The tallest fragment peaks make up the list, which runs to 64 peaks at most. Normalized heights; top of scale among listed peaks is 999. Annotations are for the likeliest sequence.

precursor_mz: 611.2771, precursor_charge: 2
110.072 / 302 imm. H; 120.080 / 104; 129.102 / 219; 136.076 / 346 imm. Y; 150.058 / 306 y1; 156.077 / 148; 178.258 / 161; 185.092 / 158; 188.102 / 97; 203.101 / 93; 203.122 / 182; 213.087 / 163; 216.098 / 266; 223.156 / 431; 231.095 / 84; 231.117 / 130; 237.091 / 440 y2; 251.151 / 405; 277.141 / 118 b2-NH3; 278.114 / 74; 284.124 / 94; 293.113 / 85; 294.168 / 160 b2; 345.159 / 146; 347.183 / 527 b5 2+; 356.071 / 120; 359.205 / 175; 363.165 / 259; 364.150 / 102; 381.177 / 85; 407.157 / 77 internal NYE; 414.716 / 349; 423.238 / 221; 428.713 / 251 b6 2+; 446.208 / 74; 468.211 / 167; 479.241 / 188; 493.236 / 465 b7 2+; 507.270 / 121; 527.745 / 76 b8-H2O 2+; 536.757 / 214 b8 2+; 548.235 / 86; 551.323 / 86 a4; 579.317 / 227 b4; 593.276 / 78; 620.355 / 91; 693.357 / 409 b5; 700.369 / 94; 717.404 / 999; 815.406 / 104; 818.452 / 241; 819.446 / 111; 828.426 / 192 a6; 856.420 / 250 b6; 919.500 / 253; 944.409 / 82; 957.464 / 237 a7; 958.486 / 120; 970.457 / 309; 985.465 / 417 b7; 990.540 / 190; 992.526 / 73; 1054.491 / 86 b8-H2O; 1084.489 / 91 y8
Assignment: HRWVNYESM
Posterior probability: 99%
Formula: C54H76N16O15S
Monoisotopic mass: 1220.5397 Da
Precursor error: -0.0 ppm
Intensity explained: 41%
Backbone bonds with an ion: 7 of 8
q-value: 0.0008
Protein's organism: Homo sapiens

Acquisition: The analysed material came from Homo sapiens. The sample: clinical group: acute myeloid leukemia; extract: HLA-bound peptides (immunoprecipitation). Digestion enzyme: none used. Spectra were acquired by HCD fragmentation.